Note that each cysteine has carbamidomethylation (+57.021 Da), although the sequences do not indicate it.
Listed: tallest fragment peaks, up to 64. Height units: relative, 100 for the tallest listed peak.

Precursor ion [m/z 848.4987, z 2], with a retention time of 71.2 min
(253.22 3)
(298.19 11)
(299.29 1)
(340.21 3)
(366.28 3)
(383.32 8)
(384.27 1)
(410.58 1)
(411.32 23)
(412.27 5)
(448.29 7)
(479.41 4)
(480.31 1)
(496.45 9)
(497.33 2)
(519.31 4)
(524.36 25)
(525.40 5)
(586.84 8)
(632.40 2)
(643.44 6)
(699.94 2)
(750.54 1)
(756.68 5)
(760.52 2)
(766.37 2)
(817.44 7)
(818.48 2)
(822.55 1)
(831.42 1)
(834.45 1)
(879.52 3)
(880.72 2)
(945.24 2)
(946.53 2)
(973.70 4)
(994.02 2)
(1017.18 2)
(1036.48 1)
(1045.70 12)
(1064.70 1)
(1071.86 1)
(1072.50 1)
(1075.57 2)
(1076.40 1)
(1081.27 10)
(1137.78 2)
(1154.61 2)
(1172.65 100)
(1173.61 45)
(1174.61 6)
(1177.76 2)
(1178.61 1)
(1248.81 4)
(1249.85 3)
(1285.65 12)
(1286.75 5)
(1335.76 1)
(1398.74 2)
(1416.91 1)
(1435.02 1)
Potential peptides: {"IALLLPEEGQLASVSR": "secure"}
Chemical formula: C75H130N20O24
Backbone bonds with an ion: 10 of 15
Order not fixed by the main ion series: I1-A2, P6-E7, G9-Q10, V14-R16
Fragment annotation: 298.19 = b3 | 383.32 = a4 | 411.32 = b4 | 412.27 = b4 13C | 448.29 = y4 | 496.45 = a5 | 519.31 = y5 | 524.36 = b5 | 525.40 = b5 13C | 586.84 = y11^2+ | 632.40 = y6 | 643.44 = y12^2+ | 756.68 = y14^2+ | 817.44 = y8 | 818.48 = y8 13C | 879.52 = b8 | 880.72 = b8 13C | 946.53 = y9 | 1172.65 = y11 | 1173.61 = y11 13C | 1248.81 = b12 | 1249.85 = b12 13C | 1285.65 = y12 | 1286.75 = y12 13C | 1335.76 = b13

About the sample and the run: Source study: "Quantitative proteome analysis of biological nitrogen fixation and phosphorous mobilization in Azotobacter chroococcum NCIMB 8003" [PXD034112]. Cells washed in phosphate buffer, sonicated, proteins precipitated with 2D Clean-Up kit, resuspended in urea buffer; label-free LC-MS/MS on Orbitrap Fusion. Sample conditions: organism: Azotobacter chroococcum; strain: NCIMB 8003; material: cells. The proteins had been digested by trypsin. Instrument: Orbitrap Fusion; fragmentation: CID. Fragment tolerance: 0.5 m/z.